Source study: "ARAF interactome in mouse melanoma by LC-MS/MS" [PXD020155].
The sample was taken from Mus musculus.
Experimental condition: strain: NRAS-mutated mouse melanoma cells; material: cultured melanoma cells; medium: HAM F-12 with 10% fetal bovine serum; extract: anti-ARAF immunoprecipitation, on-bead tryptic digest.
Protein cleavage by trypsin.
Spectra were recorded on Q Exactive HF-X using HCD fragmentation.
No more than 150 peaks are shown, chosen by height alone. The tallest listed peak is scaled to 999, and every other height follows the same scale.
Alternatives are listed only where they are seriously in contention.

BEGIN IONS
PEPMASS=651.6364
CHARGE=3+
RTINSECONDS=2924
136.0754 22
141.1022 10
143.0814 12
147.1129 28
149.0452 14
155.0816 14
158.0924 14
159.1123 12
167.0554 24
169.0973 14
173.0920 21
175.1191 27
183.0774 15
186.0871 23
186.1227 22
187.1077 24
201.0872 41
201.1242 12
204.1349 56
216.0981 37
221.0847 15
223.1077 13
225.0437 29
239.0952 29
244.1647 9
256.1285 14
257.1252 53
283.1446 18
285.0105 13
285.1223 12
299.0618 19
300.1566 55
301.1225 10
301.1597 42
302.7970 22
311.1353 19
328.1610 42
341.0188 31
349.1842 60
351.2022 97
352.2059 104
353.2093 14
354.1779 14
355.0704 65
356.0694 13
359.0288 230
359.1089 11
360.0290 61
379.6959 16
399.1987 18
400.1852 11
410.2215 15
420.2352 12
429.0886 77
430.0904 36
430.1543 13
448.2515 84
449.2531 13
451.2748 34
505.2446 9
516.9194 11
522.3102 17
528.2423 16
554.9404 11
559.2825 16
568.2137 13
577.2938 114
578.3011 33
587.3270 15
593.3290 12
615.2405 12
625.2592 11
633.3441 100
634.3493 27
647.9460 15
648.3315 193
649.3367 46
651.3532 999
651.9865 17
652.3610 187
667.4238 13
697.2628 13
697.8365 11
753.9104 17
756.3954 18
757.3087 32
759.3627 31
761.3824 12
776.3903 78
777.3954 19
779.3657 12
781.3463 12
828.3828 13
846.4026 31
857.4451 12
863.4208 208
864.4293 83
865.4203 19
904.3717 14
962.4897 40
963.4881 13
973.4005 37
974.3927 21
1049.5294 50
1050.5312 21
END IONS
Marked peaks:
175.1191  y1+ +R
349.1842  y3+ +SS
448.2515  y4+ +V
577.2938  y5+ +E
648.3315  y6+ +A
776.3903  y7+ +Q
863.4208  y8+ +S
962.4897  y9+ +V
1049.5294  y10+ +S
143.0814  b2+ +AA
257.1252  b3+ +N
328.1610  b4+ +A
399.1987  b5+ +A
528.2423  b6+ +E
757.3087  b8+ +ND
904.3717  b9+ +F
158.0924  y1-NH3+
559.2825  y5-H2O+
759.3627  y7-NH3+
379.6959  y7-H2O++
846.4026  y8-NH3+
311.1353  b4-NH3+
625.2592  b7-NH3+
973.4005  b10-H2O+
159.1123  int(SV-CO)
169.0973  int(SV-H2O)
173.0920  int(AE-CO)
183.0774  int(AE-H2O)
186.0871  int(AN)
187.1077  int(SV)
201.0872  int(AE)
216.0981  int(SQ)
300.1566  int(AEV)
430.1543  int(AEND)
449.2531  y4+ 13C
578.3011  y5+ 13C
649.3367  y6+ 13C
777.3954  y7+ 13C
864.4293  y8+ 13C
963.4881  y9+ 13C
1050.5312  y10+ 13C
Call: AANAAENDFSVSQAEVSSR - 0.99
Formula: C79H125N25O33; Precursor mass error: +0.1 ppm; Matched intensity: 37%; Bonds covered: 15 of 18; Protein match: ATP-binding cassette sub-family F member 1 (Abcf1, Q6P542); Position in protein: 268-286; Taxon: Mus musculus; Neutral mass: 1951.887 Da